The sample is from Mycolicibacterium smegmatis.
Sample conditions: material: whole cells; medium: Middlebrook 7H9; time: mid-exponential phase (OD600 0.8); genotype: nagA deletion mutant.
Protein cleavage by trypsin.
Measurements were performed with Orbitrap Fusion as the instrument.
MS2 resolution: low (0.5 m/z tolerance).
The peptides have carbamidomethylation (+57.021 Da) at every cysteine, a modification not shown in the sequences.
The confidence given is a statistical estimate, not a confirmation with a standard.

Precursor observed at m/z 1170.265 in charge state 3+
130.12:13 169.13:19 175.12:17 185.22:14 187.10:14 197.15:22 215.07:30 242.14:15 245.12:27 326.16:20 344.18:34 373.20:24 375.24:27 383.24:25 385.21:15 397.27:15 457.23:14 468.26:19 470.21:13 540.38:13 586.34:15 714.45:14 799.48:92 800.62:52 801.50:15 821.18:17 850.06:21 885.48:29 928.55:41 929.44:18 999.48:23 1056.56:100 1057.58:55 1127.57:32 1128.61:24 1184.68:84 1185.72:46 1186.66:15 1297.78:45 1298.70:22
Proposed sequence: VDEPVGELLDRFEQAAVDEVLGAGAEPVEVLSR (confidence 0.90)
Mods: none; Calculated mass: 3507.7733 Da; Matched intensity: 81%; Bonds covered: 15 of 32; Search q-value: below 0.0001; From protein: Fatty acid synthase (MSMEI_4637, I7GCU8); Residues: 904-936; Species: Mycolicibacterium smegmatis; Residues the ladder does not order: V1-D2, P4-V5, G6-A15, D18-V20, P27-V30, L31-S32
Marked peaks:
175.12 → y1+
187.10 → a2+
197.15 → b2-H2O+
215.07 → b2+
245.12 → y2-NH3+
326.16 → b3-H2O+
344.18 → b3+
375.24 → y3+
457.23 → y4-NH3+
540.38 → b5+
586.34 → y5-NH3+
799.48 → y7+
800.62 → y7+ isotope
821.18 → y16++
850.06 → b15++
885.48 → b16++
928.55 → y8+
929.44 → y8+ isotope
999.48 → y9+
1056.56 → y10+
1057.58 → y10+ isotope
1127.57 → y11+
1128.61 → y11+ isotope
1184.68 → y12+
1185.72 → y12+ isotope
1297.78 → y13+
1298.70 → y13+ isotope